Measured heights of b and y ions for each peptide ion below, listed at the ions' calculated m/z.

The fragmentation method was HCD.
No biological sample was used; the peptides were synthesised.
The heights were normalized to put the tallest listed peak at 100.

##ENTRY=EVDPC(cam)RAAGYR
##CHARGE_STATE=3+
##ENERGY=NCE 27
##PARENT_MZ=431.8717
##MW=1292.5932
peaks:
  582.783 | 2 (y10^2)
  537.278 | 2 (y5)
  533.248 | 27 (y9^2)
  475.735 | 100 (y8^2)
  466.241 | 3 (y4)
  427.208 | 13 (y7^2)
  395.204 | 6 (y3)
  347.193 | 4 (y6^2)
  338.182 | 1 (y2)
  233.624 | 1 (y4^2)
  229.118 | 1 (b2)
  198.106 | 1 (y3^2)
  175.119 | 2 (y1)

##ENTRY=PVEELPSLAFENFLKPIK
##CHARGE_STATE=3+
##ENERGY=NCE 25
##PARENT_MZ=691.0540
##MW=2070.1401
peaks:
  1586.810 | 2 (b14)
  1503.857 | 4 (y13)
  1206.688 | 5 (y10)
  1135.651 | 7 (y9)
  988.583 | 20 (y8)
  987.551 | 21 (y17^2)
  938.017 | 100 (y16^2)
  936.504 | 12 (b9)
  873.495 | 20 (y15^2)
  865.467 | 8 (b8)
  859.540 | 10 (y7)
  808.974 | 19 (y14^2)
  752.432 | 68 (y13^2)
  703.906 | 2 (y12^2)
  665.350 | 3 (b6)
  603.848 | 4 (y10^2)
  598.429 | 6 (y5)
  568.298 | 24 (b5)
  494.795 | 2 (y8^2)
  485.345 | 8 (y4)
  455.214 | 17 (b4)
  430.274 | 5 (y7^2)
  373.252 | 2 (y6^2)
  357.250 | 25 (y3)
  326.171 | 19 (b3)
  260.197 | 2 (y2)
  197.128 | 49 (b2)
  147.113 | 8 (y1)

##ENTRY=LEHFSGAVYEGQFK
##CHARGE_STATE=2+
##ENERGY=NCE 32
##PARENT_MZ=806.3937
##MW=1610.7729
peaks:
  1369.654 | 8 (y12)
  1318.606 | 7 (b12)
  1232.595 | 74 (y11)
  1190.548 | 5 (b11)
  1133.526 | 5 (b10)
  1085.526 | 98 (y10)
  1004.484 | 9 (b9)
  998.494 | 36 (y9)
  941.473 | 9 (y8)
  870.436 | 17 (y7)
  841.420 | 21 (b8)
  771.367 | 40 (y6)
  749.852 | 6 (y13^2)
  742.352 | 20 (b7)
  685.330 | 79 (y12^2)
  671.315 | 6 (b6)
  616.801 | 1 (y11^2)
  614.293 | 8 (b5)
  608.304 | 23 (y5)
  595.777 | 2 (b11^2)
  567.267 | 1 (b10^2)
  527.261 | 17 (b4)
  479.261 | 48 (y4)
  422.240 | 6 (y3)
  380.193 | 100 (b3)
  294.181 | 32 (y2)
  243.134 | 6 (b2)
  147.113 | 16 (y1)

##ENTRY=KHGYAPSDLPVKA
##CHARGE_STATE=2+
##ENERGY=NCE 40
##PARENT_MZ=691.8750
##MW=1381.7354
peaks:
  1165.600 | 3 (b11)
  1117.589 | 4 (y11)
  969.479 | 24 (b9)
  897.504 | 3 (y9)
  856.395 | 28 (b8)
  826.467 | 11 (y8)
  654.336 | 2 (b6)
  627.828 | 2 (y12^2)
  583.304 | 2 (b11^2)
  557.283 | 24 (b5)
  533.769 | 2 (b10^2)
  527.355 | 12 (y5)
  486.246 | 10 (b4)
  485.243 | 5 (b9^2)
  428.701 | 14 (b8^2)
  414.271 | 46 (y4)
  327.672 | 3 (b6^2)
  323.183 | 5 (b3)
  317.218 | 8 (y3)
  266.161 | 27 (b2)
  218.150 | 100 (y2)

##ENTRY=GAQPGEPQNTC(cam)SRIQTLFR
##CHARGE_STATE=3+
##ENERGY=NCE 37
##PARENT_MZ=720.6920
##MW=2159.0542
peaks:
  952.476 | 75 (y16^2)
  903.949 | 29 (y15^2)
  875.439 | 5 (y14^2)
  810.917 | 100 (y13^2)
  777.462 | 5 (y6)
  762.391 | 10 (y12^2)
  698.362 | 12 (y11^2)
  664.378 | 5 (y5)
  641.340 | 10 (y10^2)
  590.816 | 5 (y9^2)
  536.319 | 6 (y4)
  510.801 | 3 (y8^2)
  435.271 | 3 (y3)
  322.187 | 5 (y2)
  257.124 | 8 (b3)
  175.119 | 28 (y1)
  129.066 | 22 (b2)

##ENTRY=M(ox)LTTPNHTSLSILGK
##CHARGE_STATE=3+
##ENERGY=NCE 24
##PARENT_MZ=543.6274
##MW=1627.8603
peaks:
  1166.653 | 3 (y11)
  955.557 | 1 (y9)
  818.498 | 11 (y8)
  741.420 | 18 (y14^2)
  717.451 | 14 (y7)
  684.878 | 100 (y13^2)
  634.354 | 30 (y12^2)
  630.419 | 5 (y6)
  600.290 | 1 (b11^2)
  583.830 | 56 (y11^2)
  535.304 | 5 (y10^2)
  517.334 | 3 (y5)
  500.232 | 1 (b9^2)
  478.282 | 6 (y9^2)
  463.222 | 1 (b4)
  456.716 | 3 (b8^2)
  430.302 | 1 (y4)
  406.192 | 3 (b7^2)
  362.174 | 6 (b3)
  317.218 | 3 (y3)
  261.127 | 32 (b2)
  204.134 | 5 (y2)
  159.113 | 1 (y3^2)
  147.113 | 5 (y1)

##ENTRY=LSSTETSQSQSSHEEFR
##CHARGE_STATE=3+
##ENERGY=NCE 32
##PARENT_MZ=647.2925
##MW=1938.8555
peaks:
  1551.667 | 2 (y13)
  1422.624 | 9 (y12)
  1321.577 | 20 (y11)
  1234.545 | 14 (y10)
  1106.486 | 56 (y9)
  1019.454 | 24 (y8)
  913.893 | 55 (y16^2)
  891.396 | 55 (y7)
  870.377 | 60 (y15^2)
  826.861 | 35 (y14^2)
  809.845 | 2 (b15^2)
  804.363 | 29 (y6)
  776.337 | 50 (y13^2)
  717.331 | 28 (y5)
  711.816 | 100 (y12^2)
  680.802 | 2 (b13^2)
  661.292 | 60 (y11^2)
  617.776 | 17 (y10^2)
  580.273 | 29 (y4)
  553.747 | 31 (y9^2)
  518.246 | 2 (b5)
  510.231 | 2 (y8^2)
  451.230 | 20 (y3)
  446.201 | 8 (y7^2)
  402.685 | 3 (y6^2)
  389.203 | 1 (b4)
  359.169 | 6 (y5^2)
  322.187 | 46 (y2)
  288.155 | 2 (b3)
  201.123 | 52 (b2)
  175.119 | 14 (y1)

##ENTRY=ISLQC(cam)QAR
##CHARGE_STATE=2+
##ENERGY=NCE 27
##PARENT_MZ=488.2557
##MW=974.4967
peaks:
  862.420 | 100 (y7)
  801.392 | 1 (b7)
  775.388 | 76 (y6)
  730.355 | 1 (b6)
  662.304 | 83 (y5)
  602.297 | 1 (b5)
  534.245 | 77 (y4)
  442.266 | 4 (b4)
  431.714 | 14 (y7^2)
  388.198 | 44 (y6^2)
  374.215 | 10 (y3)
  331.656 | 15 (y5^2)
  314.207 | 2 (b3)
  267.626 | 1 (y4^2)
  246.156 | 7 (y2)
  201.123 | 40 (b2)
  175.119 | 7 (y1)